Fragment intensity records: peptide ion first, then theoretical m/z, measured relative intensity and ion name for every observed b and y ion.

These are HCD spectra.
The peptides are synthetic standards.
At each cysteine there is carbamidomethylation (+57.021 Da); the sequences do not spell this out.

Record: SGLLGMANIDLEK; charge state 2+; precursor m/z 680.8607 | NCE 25
[147.113 3] y1
[258.145 65] b3
[276.155 3] y2
[371.229 16] b4
[389.239 4] y3
[428.250 7] b5
[467.239 2] y8++
[504.266 8] y4
[552.292 21] y10++
[559.291 6] b6
[608.834 4] y11++
[617.350 4] y5
[630.328 3] b7
[731.393 14] y6
[802.430 31] y7
[857.455 2] b9
[933.471 20] y8
[972.482 2] b10
[990.492 100] y9
[1103.577 22] y10

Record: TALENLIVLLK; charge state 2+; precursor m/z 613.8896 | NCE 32
[147.113 34] y1
[173.092 100] b2
[260.197 37] y2
[286.176 22] b3
[373.281 43] y3
[415.219 6] b4
[472.349 35] y4
[527.847 6] y9++
[529.262 2] b5
[585.433 33] y5
[642.346 7] b6
[698.517 18] y6
[755.430 3] b7
[812.560 57] y7
[854.498 2] b8
[941.603 59] y8
[1054.687 43] y9
[1125.724 4] y10

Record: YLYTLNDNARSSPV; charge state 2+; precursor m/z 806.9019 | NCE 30
[215.139 86] y2
[277.155 93] b2
[440.218 14] b3
[541.266 11] b4
[545.304 7] y5
[616.341 6] y6
[668.828 5] y12++
[730.384 30] y7
[845.411 27] y8
[959.454 100] y9
[1072.538 56] y10
[1173.586 70] y11
[1336.649 58] y12
[1398.665 21] b12

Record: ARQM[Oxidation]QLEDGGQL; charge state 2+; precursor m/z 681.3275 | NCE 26
[132.102 6] y1
[228.146 9] b2
[260.160 18] y2
[317.182 5] y3
[356.204 7] b3
[372.695 5] b6++
[374.203 7] y4
[437.216 9] b7++
[489.230 14] y5
[494.729 14] b8++
[503.239 19] b4
[523.240 18] b9++
[551.751 36] b10++
[615.780 50] b11++
[618.273 11] y6
[631.298 37] b5
[731.357 8] y7
[744.382 74] b6
[859.416 3] y8
[873.425 100] b7
[988.452 57] b8
[1045.473 34] b9
[1102.495 64] b10
[1134.510 2] y10
[1230.553 18] b11

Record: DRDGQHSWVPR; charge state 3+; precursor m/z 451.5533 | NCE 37
[175.119 38] y1
[272.135 11] b2
[272.172 52] y2
[355.154 23] b6++
[371.240 32] y3
[387.162 13] b3
[391.209 5] y6++
[398.670 6] b7++
[444.184 21] b4
[557.319 53] y4
[572.242 100] b5
[644.352 75] y5
[709.301 3] b6
[781.410 6] y6

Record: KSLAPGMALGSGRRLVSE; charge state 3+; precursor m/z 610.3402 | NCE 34
[148.060 2] y1
[216.134 5] b2
[235.092 2] y2
[329.218 2] b3
[400.255 7] b4
[572.825 2] y11++
[638.346 1] y12++
[666.856 6] y13++
[715.383 100] y14++
[750.901 37] y15++
[807.443 32] y16++
[850.959 64] y17++

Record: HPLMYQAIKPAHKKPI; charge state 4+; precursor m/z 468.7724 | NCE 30
[132.102 6] y1
[229.155 100] y2
[235.119 31] b2
[311.705 8] y5++
[348.203 30] b3
[357.250 16] y3
[368.241 9] y10+++
[385.686 8] b6++
[395.750 21] y7++
[459.798 29] y8++
[465.282 10] y12+++
[479.243 82] b4
[485.345 10] y4
[516.340 15] y9++
[551.858 66] y10++
[579.008 28] y15+++
[580.996 4] b15+++
[615.888 16] y11++
[622.404 6] y5
[642.307 36] b5
[697.419 20] y12++
[762.940 12] y13++
[770.365 11] b6
[790.493 34] y7
[819.482 6] y14++
[841.403 6] b7
[918.588 7] y8

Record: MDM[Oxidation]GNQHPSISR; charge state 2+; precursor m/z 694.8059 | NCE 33
[175.119 7] y1
[247.075 5] b2
[262.151 13] y2
[348.693 1] y6++
[375.235 3] y3
[394.110 3] b3
[412.722 1] y7++
[462.267 7] y4
[469.744 2] y8++
[498.254 5] y9++
[559.320 100] y5
[565.174 3] b5
[571.772 21] y10++
[629.286 9] y11++
[693.233 5] b6
[696.379 30] y6
[824.437 8] y7
[830.292 11] b7
[938.480 4] y8
[995.502 12] y9

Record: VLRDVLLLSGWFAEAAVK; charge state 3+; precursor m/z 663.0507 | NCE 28
[147.113 9] y1
[213.160 2] b2
[246.181 8] y2
[317.218 7] y3
[348.724 4] b6++
[368.205 5] y7++
[388.255 10] y4
[405.266 11] b7++
[461.245 9] y8++
[461.808 5] b8++
[484.288 2] b4
[505.324 6] b9++
[517.298 13] y5
[533.272 2] y10++
[533.835 2] b10++
[583.356 7] b5
[588.335 53] y6
[589.814 3] y11++
[626.874 7] b11++
[696.440 41] b6
[700.408 3] b12++
[735.404 85] y7
[735.927 1] b13++
[809.524 100] b7
[921.483 25] y8
[978.504 37] y9
[1009.640 12] b9
[1065.536 49] y10
[1066.662 25] b10
[1178.620 9] y11
[1252.741 5] b11

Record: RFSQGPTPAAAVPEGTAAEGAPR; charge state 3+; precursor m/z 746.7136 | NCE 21
[272.172 4] y2
[343.209 1] y3
[400.230 4] y4
[471.743 5] b9++
[507.262 25] b10++
[528.259 84] y11++
[529.273 14] y5
[542.780 79] b11++
[577.794 6] y12++
[592.315 51] b12++
[600.310 5] y6
[640.841 2] b13++
[671.347 3] y7
[732.876 2] y16++
[733.873 1] b15++
[772.395 2] y8
[774.389 6] b7
[784.397 2] b16++
[819.915 1] b17++
[829.416 5] y9
[855.434 1] b18++
[942.479 2] b9
[958.459 3] y10
[983.984 2] b21++
[1013.516 2] b10
[1055.512 100] y11
[1084.553 22] b11
[1154.580 2] y12
[1183.622 32] b12

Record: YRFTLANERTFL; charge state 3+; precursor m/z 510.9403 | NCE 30
[132.102 62] y1
[279.170 14] y2
[284.648 8] b4++
[320.172 12] b2
[536.319 27] y4
[568.288 85] b4
[576.301 18] b9++
[626.825 23] b10++
[665.362 51] y5
[681.372 90] b5
[700.359 44] b11++
[752.409 27] b6
[779.405 100] y6
[850.442 42] y7

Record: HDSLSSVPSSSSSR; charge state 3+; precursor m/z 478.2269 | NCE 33
[175.119 7] y1
[253.093 21] b2
[340.125 11] b3
[349.183 4] y3
[354.170 51] y7++
[436.215 12] y4
[453.209 14] b4
[523.247 32] y5
[540.241 7] b5
[610.279 61] y6
[627.273 24] b6
[707.332 100] y7
[726.342 9] b7